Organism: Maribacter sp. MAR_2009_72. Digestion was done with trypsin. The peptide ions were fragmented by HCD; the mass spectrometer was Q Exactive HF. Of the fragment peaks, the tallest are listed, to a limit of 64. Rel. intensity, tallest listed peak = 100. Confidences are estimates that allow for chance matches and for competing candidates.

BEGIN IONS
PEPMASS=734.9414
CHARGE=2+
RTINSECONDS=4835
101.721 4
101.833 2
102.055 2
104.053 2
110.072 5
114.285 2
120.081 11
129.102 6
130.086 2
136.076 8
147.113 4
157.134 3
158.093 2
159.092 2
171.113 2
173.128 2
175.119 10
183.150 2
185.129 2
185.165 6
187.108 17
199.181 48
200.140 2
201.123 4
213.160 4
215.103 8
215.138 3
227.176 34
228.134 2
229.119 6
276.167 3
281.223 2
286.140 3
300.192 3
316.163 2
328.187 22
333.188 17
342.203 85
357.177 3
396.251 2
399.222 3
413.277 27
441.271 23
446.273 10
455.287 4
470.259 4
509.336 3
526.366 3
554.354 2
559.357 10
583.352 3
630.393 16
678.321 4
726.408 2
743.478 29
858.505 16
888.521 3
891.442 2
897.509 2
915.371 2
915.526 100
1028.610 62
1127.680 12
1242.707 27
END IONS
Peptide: LLDVIGDLALIGTR [almost certain]
Mods: none | Precursor mass error: +1.5 ppm | Residues whose order the peaks leave open: none
What each peak is:
int(LA-CO): 157.13
y(1)-NH3: 158.09
int(IG): 171.11
y(1): 175.12
int(LA): 185.13
int(VI-CO): 185.17
int(DV-CO): 187.11
a(2): 199.18
int(LD-CO): 201.12
int(VI): 213.16
int(DV): 215.10
b(2): 227.18
int(LD): 229.12
y(2): 276.17
int(IGD): 286.14
y(3)-NH3: 316.16
int(LDV): 328.19
y(3): 333.19
b(3): 342.20
int(GDLA): 357.18
int(IGDL): 399.22
a(4): 413.28
b(4): 441.27
y(4): 446.27
b(5): 554.35
y(5): 559.36
y(6): 630.39
b(7): 726.41
y(7): 743.48
y(8): 858.51
y(9)-H2O: 897.51
y(9): 915.53
y(10): 1028.61
y(11): 1127.68
y(12): 1242.71